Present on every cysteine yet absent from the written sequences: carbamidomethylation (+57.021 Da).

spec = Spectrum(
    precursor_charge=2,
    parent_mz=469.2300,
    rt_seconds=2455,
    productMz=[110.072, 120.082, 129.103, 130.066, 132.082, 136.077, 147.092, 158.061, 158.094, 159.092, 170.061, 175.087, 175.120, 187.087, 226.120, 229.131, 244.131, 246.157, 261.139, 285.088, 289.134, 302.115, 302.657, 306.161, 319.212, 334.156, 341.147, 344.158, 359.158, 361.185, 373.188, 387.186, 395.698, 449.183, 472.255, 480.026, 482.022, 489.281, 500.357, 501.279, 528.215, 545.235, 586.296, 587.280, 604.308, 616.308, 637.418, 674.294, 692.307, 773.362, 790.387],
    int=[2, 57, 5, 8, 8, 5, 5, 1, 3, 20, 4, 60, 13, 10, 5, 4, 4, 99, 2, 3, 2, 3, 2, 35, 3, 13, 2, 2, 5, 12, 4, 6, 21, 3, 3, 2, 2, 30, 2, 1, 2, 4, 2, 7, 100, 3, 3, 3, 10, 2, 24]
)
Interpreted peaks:
m/z 120.082: immonium F
m/z 158.094: y1-NH3
m/z 159.092: immonium W
m/z 175.120: y1
m/z 229.131: y2-NH3
m/z 244.131: DK internal
m/z 246.157: y2
m/z 302.115: WD internal
m/z 302.657: y5²⁺
m/z 306.161: a2
m/z 334.156: b2
m/z 344.158: y3-NH3
m/z 359.158: DKD internal
m/z 361.185: y3
m/z 387.186: y6-NH3²⁺
m/z 395.698: y6²⁺
m/z 449.183: b3
m/z 472.255: y4-NH3
m/z 489.281: y4
m/z 545.235: WDKD internal
m/z 586.296: y5-H2O
m/z 587.280: y5-NH3
m/z 604.308: y5
m/z 674.294: b5-H2O
m/z 692.307: b5
m/z 773.362: y6-NH3
m/z 790.387: y6
Match: FWDKDAR
Reliability: 90%
Competing matches: nothing close
Modified residues: none | Formula: C43H60N12O12 | Mass error: +0.1 ppm | Explained intensity: 77% | Protein: mRNA export factor RAE1 (RAE1, P78406) | Taxon: Homo sapiens | Observed mass: 936.445 Da

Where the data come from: Sampled organism(s): Homo sapiens. The method of fragmentation was HCD.